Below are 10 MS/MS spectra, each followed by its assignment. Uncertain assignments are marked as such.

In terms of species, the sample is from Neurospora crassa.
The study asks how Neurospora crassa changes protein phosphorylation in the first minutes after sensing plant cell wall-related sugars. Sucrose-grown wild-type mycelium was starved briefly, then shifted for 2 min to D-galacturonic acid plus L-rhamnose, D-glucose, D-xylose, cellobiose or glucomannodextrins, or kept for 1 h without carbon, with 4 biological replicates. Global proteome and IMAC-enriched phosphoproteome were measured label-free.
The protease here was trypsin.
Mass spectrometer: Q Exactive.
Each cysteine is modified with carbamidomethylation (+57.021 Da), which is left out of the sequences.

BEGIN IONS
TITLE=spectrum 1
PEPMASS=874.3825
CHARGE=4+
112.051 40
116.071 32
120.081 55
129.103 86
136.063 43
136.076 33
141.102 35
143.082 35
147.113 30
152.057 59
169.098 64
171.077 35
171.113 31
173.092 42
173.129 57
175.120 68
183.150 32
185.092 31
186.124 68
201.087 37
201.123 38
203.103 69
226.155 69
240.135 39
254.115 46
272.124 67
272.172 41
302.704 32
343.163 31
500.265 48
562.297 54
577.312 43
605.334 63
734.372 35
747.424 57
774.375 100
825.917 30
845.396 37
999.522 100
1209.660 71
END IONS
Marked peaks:
175.120	y1
562.297	y5
774.375	y7
999.522	y9
500.265	y9 2+
1209.660	y11
605.334	y11 2+
171.077	b2-H2O
272.124	b3-H2O
343.163	b4-H2O
240.135	internal PAA
Ranked matches:
#1 STTAAEET[Phospho]PAALSDDGEDDDDVPLPKPDAQSTR | 0.35
#2 STTAAEETPAALS[Phospho]DDGEDDDDVPLPKPDAQSTR | 0.10
#3 S[Phospho]TTAAEETPAALSDDGEDDDDVPLPKPDAQSTR | 0.05
#4 something unlisted | 0.50

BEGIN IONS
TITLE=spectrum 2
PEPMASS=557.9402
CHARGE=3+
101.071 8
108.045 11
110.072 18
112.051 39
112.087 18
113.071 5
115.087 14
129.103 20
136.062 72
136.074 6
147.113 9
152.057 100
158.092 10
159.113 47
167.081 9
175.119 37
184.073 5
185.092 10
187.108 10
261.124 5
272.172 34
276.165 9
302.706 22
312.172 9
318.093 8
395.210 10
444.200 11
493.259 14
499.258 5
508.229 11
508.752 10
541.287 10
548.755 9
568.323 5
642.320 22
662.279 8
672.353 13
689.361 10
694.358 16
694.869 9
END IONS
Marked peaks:
175.119	y1
276.165	y2
642.320	y11 2+
187.108	b2
158.092	y1-NH3
694.358	y13-H3PO4 2+
159.113	a2
112.087	immonium R-NH3
Ranked matches:
#1 SVTTRPTS[Phospho]LNASTTR | 0.40
#2 SVTTRPTSLNAS[Phospho]TTR | 0.20
#3 SVTTRPT[Phospho]SLNASTTR | 0.15
#4 something unlisted | 0.25

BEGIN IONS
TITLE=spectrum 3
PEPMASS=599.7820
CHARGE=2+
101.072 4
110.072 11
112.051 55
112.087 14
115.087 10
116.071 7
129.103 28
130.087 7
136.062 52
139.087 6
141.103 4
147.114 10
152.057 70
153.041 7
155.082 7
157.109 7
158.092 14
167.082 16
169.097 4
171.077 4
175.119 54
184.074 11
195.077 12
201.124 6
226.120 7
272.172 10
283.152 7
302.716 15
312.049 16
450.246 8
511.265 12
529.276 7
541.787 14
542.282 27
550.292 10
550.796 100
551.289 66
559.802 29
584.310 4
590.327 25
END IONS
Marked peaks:
175.119	y1
590.327	y6
157.109	y1-H2O
158.092	y1-NH3
283.152	b3-H3PO4
511.265	b5-H3PO4
550.796	parent-H3PO4 2+
112.087	immonium R-NH3
Ranked matches:
#1 RGS[Phospho]LDGTGSIR | 0.90

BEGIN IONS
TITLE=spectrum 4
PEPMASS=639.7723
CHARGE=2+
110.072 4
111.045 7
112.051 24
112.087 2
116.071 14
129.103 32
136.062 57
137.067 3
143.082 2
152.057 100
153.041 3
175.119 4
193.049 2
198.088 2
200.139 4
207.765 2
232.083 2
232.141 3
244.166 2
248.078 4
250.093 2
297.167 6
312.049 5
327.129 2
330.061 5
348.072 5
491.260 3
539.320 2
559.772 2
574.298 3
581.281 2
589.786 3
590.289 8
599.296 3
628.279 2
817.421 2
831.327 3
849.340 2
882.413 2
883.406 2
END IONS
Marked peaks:
116.071	y1
244.166	y2
198.088	b2-H2O
110.072	immonium H
Ranked matches:
#1 QSSLHES[Phospho]DAKP | 0.30
#2 QS[Phospho]SLHESDAKP | 0.15
#3 QSS[Phospho]LHESDAKP | 0.15
#4 something unlisted | 0.40

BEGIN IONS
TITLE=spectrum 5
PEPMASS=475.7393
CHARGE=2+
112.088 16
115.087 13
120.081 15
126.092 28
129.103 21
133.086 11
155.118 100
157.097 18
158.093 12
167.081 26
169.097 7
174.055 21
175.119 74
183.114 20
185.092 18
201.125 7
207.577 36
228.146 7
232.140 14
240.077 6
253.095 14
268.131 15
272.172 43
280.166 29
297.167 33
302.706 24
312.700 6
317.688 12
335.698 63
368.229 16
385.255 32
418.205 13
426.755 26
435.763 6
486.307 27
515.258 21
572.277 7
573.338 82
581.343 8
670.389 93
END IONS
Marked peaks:
175.119	y1
385.255	y3
486.307	y4
573.338	y5
670.389	y6
335.698	y6 2+
158.093	y1-NH3
368.229	y3-NH3
183.114	b2-H3PO4
280.166	b3-H3PO4
253.095	a2
426.755	parent-H3PO4 2+
157.097	internal PS-CO
167.081	internal PS-H2O
185.092	internal PS
112.088	immonium R-NH3
Ranked matches:
#1 S[Phospho]LPSTPLR | 0.80
#2 S[Phospho]LPSTPIR | 0.15

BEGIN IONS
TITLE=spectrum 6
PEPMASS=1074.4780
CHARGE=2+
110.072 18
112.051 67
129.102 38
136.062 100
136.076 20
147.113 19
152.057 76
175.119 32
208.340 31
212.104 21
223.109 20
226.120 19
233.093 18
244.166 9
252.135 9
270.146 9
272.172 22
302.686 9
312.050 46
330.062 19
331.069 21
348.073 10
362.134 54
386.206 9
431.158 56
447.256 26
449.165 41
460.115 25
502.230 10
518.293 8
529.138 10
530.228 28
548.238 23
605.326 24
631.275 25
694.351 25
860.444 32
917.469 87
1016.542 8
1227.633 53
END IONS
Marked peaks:
147.113	y1
447.256	y4
518.293	y5
605.326	y6
860.444	y9
917.469	y10
1016.542	y11
1227.633	y13
331.069	b2
460.115	b3
129.102	y1-H2O
233.093	b2-H3PO4
362.134	b3-H3PO4
449.165	b4-H3PO4
529.138	b4-H2O
548.238	b5-H3PO4
136.076	immonium Y
Ranked matches:
#1 S[Phospho]YESVTSSPNVGPSASASNVK | 0.99

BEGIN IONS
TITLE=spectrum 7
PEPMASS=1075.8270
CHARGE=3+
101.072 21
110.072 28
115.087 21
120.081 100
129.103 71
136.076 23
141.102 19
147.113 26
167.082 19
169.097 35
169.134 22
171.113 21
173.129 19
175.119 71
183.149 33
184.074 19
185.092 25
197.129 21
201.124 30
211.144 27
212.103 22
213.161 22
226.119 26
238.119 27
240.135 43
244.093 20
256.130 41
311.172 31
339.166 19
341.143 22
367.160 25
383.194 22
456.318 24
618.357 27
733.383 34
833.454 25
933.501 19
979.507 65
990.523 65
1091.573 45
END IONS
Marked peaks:
175.119	y1
618.357	y5
733.383	y6
933.501	y8
990.523	y9
1091.573	y10
256.130	b3-H2O
101.072	immonium Q
110.072	immonium H
120.081	immonium F
Ranked matches:
#1 ATTTAT[Phospho]PPHNDSADDLFADLTGTVDQTTIR | 0.45
#2 something unlisted | 0.55

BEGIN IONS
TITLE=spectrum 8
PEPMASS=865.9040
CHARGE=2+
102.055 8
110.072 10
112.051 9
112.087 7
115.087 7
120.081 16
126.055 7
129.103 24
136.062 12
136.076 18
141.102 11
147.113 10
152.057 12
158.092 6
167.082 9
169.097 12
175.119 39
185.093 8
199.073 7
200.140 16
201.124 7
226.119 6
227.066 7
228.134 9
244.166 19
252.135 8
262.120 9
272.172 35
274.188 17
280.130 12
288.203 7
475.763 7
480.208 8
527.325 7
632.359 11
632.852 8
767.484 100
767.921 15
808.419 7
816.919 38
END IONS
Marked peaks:
175.119	y1
475.763	y9 2+
158.092	y1-NH3
816.919	parent-H3PO4 2+
112.087	immonium R-NH3
Ranked matches:
#1 MSLNAPS[Phospho]PSPGPRPSR | 0.45
#2 MSLNAPSPSPGPRPS[Phospho]R | 0.10
#3 something unlisted | 0.45

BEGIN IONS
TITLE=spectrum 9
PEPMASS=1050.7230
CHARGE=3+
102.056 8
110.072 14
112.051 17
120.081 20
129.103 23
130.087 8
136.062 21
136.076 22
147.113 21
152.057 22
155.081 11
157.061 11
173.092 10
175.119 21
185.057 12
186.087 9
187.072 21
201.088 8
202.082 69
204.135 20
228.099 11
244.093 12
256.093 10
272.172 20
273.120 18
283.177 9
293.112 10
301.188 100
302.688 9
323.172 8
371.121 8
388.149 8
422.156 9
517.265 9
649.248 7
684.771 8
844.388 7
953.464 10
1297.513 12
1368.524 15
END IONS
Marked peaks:
147.113	y1
204.135	y2
301.188	y3
517.265	y5
202.082	b2
273.120	b3
388.149	b4
129.103	y1-H2O
130.087	y1-NH3
283.177	y3-H2O
649.248	y13-H3PO4 2+
1368.524	y14-H3PO4
684.771	y14-H3PO4 2+
185.057	b2-NH3
256.093	b3-NH3
371.121	b4-NH3
155.081	internal PG
173.092	internal AE-CO
186.087	internal NA
187.072	internal AD
201.088	internal AE
244.093	internal ADG
293.112	internal EY
422.156	internal EYE
102.056	immonium E
110.072	immonium H
120.081	immonium F
136.076	immonium Y
Ranked matches:
#1 SNADGEGFAEGEYEEVAGGS[Phospho]DHDDDSEPGK | 0.85
#2 something unlisted | 0.15

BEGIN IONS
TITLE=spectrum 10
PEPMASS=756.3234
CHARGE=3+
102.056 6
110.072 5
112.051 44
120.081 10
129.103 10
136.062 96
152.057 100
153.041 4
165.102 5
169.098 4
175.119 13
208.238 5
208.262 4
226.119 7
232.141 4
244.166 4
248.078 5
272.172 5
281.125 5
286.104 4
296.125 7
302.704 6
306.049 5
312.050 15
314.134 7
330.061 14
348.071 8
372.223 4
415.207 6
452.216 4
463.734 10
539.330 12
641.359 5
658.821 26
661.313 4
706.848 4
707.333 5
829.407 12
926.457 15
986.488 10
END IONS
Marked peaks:
661.313	y6
829.407	y8
415.207	y8 2+
926.457	y9
463.734	y9 2+
129.103	y1-H2O
281.125	b3-H3PO4
102.056	immonium E
110.072	immonium H
Ranked matches:
#1 S[Phospho]PNPEHGASAPTDPPAADAEQK | 0.45
#2 SPNPEHGAS[Phospho]APTDPPAADAEQK | 0.10
#3 something unlisted | 0.45